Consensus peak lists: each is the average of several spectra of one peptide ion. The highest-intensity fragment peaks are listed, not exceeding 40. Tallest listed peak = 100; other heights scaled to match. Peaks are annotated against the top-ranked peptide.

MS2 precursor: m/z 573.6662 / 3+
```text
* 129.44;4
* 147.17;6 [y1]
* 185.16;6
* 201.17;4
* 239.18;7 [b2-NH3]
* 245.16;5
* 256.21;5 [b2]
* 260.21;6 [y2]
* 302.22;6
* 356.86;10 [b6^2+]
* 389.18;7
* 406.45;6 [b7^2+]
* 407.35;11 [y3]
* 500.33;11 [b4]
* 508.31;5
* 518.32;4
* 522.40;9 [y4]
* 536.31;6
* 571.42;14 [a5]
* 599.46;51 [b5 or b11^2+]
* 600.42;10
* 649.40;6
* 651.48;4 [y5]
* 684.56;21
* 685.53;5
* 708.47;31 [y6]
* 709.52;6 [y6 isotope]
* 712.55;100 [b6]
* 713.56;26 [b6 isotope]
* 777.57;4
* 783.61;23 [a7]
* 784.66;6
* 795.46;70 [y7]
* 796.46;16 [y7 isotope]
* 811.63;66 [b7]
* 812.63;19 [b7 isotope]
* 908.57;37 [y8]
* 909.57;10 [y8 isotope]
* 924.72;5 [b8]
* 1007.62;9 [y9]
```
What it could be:
1. VRPFVLVLSGEDFLK	99%
Molecular formula: C82H131N19O21
Calculated monoisotopic mass: 1717.9767 Da
Share of listed intensity explained: 85%
Bond coverage: 11 of 14
Order not shown by the fragments: V1-R2, P3-F4, V5-L6

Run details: The sample comes from Zea mays. Note that fragmentation was by HCD. Fragments were measured at unit resolution, so match them within 0.5 m/z.